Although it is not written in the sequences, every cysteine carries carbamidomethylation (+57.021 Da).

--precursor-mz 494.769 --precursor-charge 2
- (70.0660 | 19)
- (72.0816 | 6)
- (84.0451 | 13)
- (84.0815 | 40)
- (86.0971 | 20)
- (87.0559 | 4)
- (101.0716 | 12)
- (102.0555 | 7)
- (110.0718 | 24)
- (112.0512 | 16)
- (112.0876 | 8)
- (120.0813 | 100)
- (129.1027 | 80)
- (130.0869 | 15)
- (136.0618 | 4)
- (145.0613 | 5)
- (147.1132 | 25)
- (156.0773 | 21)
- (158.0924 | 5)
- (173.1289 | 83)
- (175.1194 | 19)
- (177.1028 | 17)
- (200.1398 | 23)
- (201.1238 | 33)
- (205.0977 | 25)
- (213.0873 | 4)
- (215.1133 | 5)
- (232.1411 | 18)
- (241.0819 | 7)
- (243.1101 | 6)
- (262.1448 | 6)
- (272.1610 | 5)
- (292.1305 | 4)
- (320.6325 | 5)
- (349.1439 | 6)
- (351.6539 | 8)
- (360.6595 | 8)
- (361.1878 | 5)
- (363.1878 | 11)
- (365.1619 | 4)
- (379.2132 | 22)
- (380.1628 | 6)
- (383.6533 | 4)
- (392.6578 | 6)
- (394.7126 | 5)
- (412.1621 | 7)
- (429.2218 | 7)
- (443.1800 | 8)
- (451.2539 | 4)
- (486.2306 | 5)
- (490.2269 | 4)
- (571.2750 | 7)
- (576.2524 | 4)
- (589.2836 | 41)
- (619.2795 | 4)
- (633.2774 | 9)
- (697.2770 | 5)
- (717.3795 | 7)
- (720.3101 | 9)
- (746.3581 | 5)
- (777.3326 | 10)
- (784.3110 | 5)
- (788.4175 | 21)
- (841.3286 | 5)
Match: SLAKPETDK
ID confidence: 0.99
Other candidates: n/a
Mods: none
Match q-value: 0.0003
Protein's organism: Homo sapiens
Measured neutral mass: 987.523 Da
Order not shown by the fragments: P5-E6, T7-D8
Ions assigned:
- (70.0660 | 19) imm. P
- (72.0816 | 6) unassigned
- (84.0451 | 13) imm. E-H2O
- (84.0815 | 40) imm. K-NH3
- (86.0971 | 20) imm. L/I
- (87.0559 | 4) unassigned
- (101.0716 | 12) unassigned
- (102.0555 | 7) imm. E
- (110.0718 | 24) unassigned
- (112.0512 | 16) unassigned
- (112.0876 | 8) unassigned
- (120.0813 | 100) unassigned
- (129.1027 | 80) y1-H2O
- (130.0869 | 15) y1-NH3
- (136.0618 | 4) unassigned
- (145.0613 | 5) unassigned
- (147.1132 | 25) y1
- (156.0773 | 21) unassigned
- (158.0924 | 5) unassigned
- (173.1289 | 83) a2
- (175.1194 | 19) unassigned
- (177.1028 | 17) unassigned
- (200.1398 | 23) unassigned
- (201.1238 | 33) b2
- (205.0977 | 25) unassigned
- (213.0873 | 4) unassigned
- (215.1133 | 5) unassigned
- (232.1411 | 18) unassigned
- (241.0819 | 7) unassigned
- (243.1101 | 6) unassigned
- (262.1448 | 6) unassigned
- (272.1610 | 5) b3
- (292.1305 | 4) unassigned
- (320.6325 | 5) unassigned
- (349.1439 | 6) unassigned
- (351.6539 | 8) unassigned
- (360.6595 | 8) unassigned
- (361.1878 | 5) unassigned
- (363.1878 | 11) y3
- (365.1619 | 4) unassigned
- (379.2132 | 22) unassigned
- (380.1628 | 6) unassigned
- (383.6533 | 4) unassigned
- (392.6578 | 6) unassigned
- (394.7126 | 5) y7++
- (412.1621 | 7) unassigned
- (429.2218 | 7) unassigned
- (443.1800 | 8) internal PETD
- (451.2539 | 4) y8++
- (486.2306 | 5) unassigned
- (490.2269 | 4) unassigned
- (571.2750 | 7) y5-H2O
- (576.2524 | 4) unassigned
- (589.2836 | 41) y5
- (619.2795 | 4) unassigned
- (633.2774 | 9) unassigned
- (697.2770 | 5) unassigned
- (717.3795 | 7) y6
- (720.3101 | 9) unassigned
- (746.3581 | 5) unassigned
- (777.3326 | 10) unassigned
- (784.3110 | 5) unassigned
- (788.4175 | 21) y7
- (841.3286 | 5) unassigned
Likely also present: FGSGM(+15.99)NM(+15.99)GR [z=2] - 175.1194 -> y1, 205.0977 -> b2, 232.1411 -> y2, 292.1305 -> b3, 697.2770 -> y6, 784.3110 -> y7, 841.3286 -> y8

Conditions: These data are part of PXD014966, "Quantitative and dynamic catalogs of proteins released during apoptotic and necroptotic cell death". Sample species: Homo sapiens. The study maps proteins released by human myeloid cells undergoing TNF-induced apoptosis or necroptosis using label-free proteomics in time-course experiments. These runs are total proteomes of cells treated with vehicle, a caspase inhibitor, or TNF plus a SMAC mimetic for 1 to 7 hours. Experimental condition: treatment: vehicle (DMSO); time: 7 h; method: label-free. Peptides were generated by digestion with trypsin. The method of fragmentation was HCD.